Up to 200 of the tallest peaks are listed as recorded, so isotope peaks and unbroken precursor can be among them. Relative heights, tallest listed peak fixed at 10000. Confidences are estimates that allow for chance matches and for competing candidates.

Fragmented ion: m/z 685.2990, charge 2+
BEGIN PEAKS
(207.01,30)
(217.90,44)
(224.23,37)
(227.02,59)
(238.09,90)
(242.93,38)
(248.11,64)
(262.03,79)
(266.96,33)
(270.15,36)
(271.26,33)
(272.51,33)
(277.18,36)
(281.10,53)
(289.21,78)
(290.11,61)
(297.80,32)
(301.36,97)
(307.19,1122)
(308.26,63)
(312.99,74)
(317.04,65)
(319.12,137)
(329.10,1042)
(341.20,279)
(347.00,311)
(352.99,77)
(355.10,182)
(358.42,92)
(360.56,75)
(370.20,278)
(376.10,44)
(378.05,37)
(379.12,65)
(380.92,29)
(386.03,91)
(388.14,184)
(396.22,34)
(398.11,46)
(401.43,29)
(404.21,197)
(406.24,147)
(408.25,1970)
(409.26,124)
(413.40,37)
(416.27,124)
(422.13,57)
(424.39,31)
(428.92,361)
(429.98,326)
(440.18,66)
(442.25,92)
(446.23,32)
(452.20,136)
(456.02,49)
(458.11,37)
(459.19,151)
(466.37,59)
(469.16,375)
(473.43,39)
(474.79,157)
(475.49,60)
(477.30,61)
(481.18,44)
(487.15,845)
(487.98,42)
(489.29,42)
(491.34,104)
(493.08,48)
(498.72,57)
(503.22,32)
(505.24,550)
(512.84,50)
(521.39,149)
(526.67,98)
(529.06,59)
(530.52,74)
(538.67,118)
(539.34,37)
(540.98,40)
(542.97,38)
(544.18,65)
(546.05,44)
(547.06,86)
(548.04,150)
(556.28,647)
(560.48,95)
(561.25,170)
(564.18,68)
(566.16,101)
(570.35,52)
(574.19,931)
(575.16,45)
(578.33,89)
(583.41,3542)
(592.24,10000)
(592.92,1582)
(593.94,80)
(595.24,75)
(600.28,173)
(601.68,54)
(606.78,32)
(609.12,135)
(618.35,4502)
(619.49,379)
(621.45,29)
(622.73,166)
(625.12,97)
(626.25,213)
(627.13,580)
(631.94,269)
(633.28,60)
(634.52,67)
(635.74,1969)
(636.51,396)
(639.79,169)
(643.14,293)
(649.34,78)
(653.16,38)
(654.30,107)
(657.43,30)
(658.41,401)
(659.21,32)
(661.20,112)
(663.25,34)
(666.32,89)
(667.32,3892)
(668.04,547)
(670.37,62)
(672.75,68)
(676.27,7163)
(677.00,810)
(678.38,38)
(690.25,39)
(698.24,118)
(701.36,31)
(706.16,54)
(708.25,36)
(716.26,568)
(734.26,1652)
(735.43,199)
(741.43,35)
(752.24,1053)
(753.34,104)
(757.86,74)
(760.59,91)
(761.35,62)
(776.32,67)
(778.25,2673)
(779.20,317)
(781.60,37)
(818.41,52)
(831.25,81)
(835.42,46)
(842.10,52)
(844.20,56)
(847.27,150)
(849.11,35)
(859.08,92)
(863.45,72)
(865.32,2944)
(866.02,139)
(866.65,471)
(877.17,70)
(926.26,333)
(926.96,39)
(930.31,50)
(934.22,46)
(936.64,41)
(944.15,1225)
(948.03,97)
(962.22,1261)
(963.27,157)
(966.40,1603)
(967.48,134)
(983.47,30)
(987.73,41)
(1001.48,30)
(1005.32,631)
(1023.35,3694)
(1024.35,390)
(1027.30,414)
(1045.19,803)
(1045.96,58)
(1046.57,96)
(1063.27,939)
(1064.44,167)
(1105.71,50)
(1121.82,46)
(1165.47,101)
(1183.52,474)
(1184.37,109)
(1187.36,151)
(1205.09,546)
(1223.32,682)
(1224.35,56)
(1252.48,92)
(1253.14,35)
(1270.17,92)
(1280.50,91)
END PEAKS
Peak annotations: y2 +C(cam)K at 307.19, y3 +T at 408.25, y5 +PL at 618.35, y6 +C(cam) at 778.25, y7 +S at 865.32, y8 +T at 966.40, y9 +G at 1023.35, y10 +C(cam) at 1183.52, y11 2+ +S at 635.74, b3 +VSC(cam) at 347.00, b5 +GT at 505.24, b6 +S at 592.24, b7 +C(cam) at 752.24, b9 +PL at 962.22, b10 +T at 1063.27, b11 +C(cam) at 1223.32, y9-H2O at 1005.32, y10-H2O 2+ at 583.41, b3-H2O at 329.10, b5-H2O at 487.15, b6-H2O at 574.19, b7-H2O at 734.26, b9-H2O at 944.15, p-H2O 2+ at 676.27, y3 isotope at 409.26, b5-H2O isotope at 487.98, b6-H2O isotope at 575.16, y5 isotope at 619.49, b7-H2O isotope at 735.43, b7 isotope at 753.34, y6 isotope at 779.20, b9 isotope at 963.27, y8 isotope at 967.48, y9 isotope at 1024.35, b10 isotope at 1064.44, y10 isotope at 1184.37, b11 isotope at 1224.35
Putative peptide: VSC(cam)GTSC(cam)PLTC(cam)K
Assignment confidence: 99%
Mods: carbamidomethylation on C3, carbamidomethylation on C7 and carbamidomethylation on C11 | Formula: C53H92N16O20S3 | Matched intensity: 69% | Source protein: Papilin (X975_21234, A0A8X6QDY1) | Location: 31-42 | Species: Nephila pilipes

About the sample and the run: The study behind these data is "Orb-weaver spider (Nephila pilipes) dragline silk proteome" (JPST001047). Sample source (organism): Nephila pilipes. Recorded for this sample: material: dragline silk. Protease for the digest: trypsin. The peptides were measured on LTQ Orbitrap. Fragments were measured at unit resolution, so match them within 0.5 m/z.